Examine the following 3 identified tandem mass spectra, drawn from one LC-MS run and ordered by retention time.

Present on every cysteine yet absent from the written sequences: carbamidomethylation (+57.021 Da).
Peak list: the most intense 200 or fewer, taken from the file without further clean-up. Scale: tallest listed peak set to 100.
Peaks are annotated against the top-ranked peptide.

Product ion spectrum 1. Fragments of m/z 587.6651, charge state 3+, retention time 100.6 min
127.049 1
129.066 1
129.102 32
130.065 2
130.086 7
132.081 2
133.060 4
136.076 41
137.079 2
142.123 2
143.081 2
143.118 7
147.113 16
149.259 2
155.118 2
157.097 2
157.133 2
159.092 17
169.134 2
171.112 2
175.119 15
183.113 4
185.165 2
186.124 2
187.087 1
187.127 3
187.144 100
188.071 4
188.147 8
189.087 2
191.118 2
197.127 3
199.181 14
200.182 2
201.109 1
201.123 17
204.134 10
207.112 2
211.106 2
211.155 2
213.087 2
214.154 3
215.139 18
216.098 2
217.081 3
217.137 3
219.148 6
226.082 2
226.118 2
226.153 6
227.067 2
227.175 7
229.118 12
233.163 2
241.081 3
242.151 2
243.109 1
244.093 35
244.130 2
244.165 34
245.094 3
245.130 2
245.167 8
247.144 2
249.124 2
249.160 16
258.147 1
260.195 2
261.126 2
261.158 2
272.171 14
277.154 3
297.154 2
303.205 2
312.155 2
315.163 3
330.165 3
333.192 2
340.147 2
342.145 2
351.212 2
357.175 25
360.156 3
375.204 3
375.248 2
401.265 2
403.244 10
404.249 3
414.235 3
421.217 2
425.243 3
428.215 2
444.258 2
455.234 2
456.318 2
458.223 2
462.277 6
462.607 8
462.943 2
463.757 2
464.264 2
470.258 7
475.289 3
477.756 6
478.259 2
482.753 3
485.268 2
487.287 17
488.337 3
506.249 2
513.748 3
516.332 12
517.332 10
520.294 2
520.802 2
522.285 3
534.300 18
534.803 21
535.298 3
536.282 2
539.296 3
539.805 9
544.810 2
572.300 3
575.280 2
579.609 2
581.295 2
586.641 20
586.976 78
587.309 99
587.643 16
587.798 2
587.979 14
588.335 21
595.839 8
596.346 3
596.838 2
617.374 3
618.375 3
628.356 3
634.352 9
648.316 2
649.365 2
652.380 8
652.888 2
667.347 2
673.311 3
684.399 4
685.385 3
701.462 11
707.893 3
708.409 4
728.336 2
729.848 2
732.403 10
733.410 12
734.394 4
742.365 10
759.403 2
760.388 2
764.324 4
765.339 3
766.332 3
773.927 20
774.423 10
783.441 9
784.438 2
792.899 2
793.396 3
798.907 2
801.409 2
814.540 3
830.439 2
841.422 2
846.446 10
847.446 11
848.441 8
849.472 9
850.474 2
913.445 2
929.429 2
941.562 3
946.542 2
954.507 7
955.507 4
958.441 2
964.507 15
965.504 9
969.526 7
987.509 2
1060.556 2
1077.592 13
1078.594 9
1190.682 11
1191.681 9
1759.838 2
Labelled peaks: 147.113 y1 +K; 204.134 y2 +G; 303.205 y3 +V; 487.287 y5 +PS; 634.352 y6 +F; 849.472 y8 +SK; 425.243 y8^2; 964.507 y9 +D; 482.753 y9^2; 1077.592 y10 +I; 539.296 y10^2; 1190.682 y11 +L; 595.839 y11^2; 652.380 y12^2 +I; 773.927 y14^2 +DQ; 215.139 b2 +TL; 330.165 b3 +D; 458.223 b4 +Q; 684.399 b6 +IL; 129.102 y1-H2O; 130.086 y1-NH3; 186.124 y2-H2O; 470.258 y5-NH3; 1060.556 y10-NH3; 707.893 y13-NH3^2; 197.127 b2-H2O; 312.155 b3-H2O; 187.144 a2; 226.118 int(SVG-H2O); 244.130 int(SVG); 357.175 int(LDQ); 188.147 a2 13C; 596.346 y11^2 13C; 652.888 y12^2 13C; 774.423 y14^2 13C; 850.474 y8 13C; 965.504 y9 13C; 1078.594 y10 13C; 1191.681 y11 13C
Candidate: TLDQILIDSKFPSVGK (near certain)

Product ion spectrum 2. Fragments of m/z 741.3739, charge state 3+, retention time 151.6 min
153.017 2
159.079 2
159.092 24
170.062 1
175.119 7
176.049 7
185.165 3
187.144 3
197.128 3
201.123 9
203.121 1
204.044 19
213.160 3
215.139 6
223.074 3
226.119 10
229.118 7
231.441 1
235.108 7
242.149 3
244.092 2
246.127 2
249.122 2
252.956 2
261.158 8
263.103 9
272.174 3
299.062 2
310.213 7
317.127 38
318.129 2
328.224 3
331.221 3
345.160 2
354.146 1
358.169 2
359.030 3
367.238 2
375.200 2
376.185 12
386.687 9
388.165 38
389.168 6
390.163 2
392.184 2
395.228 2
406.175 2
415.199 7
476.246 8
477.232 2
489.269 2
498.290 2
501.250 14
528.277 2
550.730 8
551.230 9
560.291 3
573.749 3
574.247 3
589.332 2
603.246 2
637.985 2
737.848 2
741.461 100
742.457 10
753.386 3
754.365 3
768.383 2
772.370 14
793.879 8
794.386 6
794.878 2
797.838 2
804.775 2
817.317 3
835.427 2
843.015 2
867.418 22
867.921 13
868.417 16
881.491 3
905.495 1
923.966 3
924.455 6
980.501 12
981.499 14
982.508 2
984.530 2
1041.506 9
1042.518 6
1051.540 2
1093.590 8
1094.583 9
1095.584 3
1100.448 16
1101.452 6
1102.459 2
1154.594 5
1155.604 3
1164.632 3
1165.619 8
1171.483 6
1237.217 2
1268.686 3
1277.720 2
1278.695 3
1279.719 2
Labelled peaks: 175.119 y1 +R; 331.221 y2 +R; 560.291 y4 +ND; 772.370 y6 +PD; 386.687 y6^2; 573.749 y9^2 +QMD; 793.879 y13^2; 867.418 y14^2 +F; 923.966 y15^2 +L; 980.501 y16^2 +L; 263.103 b2 +FD; 376.185 b3 +L; 489.269 b4 +L; 754.365 y6-H2O; 358.169 b3-H2O; 235.108 a2; 574.247 y9^2 13C; 794.386 y13^2 13C; 867.921 y14^2 13C; 868.417 y14^2 13C2
Candidate: FDLLFIVLDQMDPDNDRR (very likely)
Apparently also in the isolation window: DLWLVEFFAPWCGHCQR (3+, m/z 741.01): 229.118 b2; 415.199 b3; 817.317 y6; 1100.448 y8; 1171.483 y9

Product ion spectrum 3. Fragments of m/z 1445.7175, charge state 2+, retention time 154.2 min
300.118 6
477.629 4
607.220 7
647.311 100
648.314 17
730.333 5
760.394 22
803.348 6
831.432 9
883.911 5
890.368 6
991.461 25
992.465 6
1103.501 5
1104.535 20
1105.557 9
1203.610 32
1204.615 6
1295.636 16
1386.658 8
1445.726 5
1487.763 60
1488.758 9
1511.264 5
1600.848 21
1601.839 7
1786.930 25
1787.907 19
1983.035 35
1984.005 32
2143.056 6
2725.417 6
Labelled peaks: 647.311 y6; 760.394 y7 +L; 831.432 y8 +A; 991.461 y9 +C; 1203.610 y11 +VL; 1487.763 y14 +GQV; 1600.848 y15 +L; 1786.930 y16 +W; 1983.035 y18 +PV; 730.333 b7-H2O; 890.368 b8-H2O; 300.118 int(PSD); 607.220 int(PSDFC); 648.314 y6 13C; 992.465 y9 13C; 1204.615 y11 13C; 1488.758 y14 13C; 1601.839 y15 13C
Candidate: SLTPSDFCPVWLGQVVLCALPSNSSR (very likely)

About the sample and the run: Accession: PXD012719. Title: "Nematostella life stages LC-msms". Source species: Nematostella vectensis. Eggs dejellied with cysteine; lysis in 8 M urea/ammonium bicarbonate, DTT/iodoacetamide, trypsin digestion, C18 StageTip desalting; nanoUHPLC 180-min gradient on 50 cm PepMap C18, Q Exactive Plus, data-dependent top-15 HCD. Enzyme used for proteolysis: trypsin. The peptide ions were fragmented by HCD.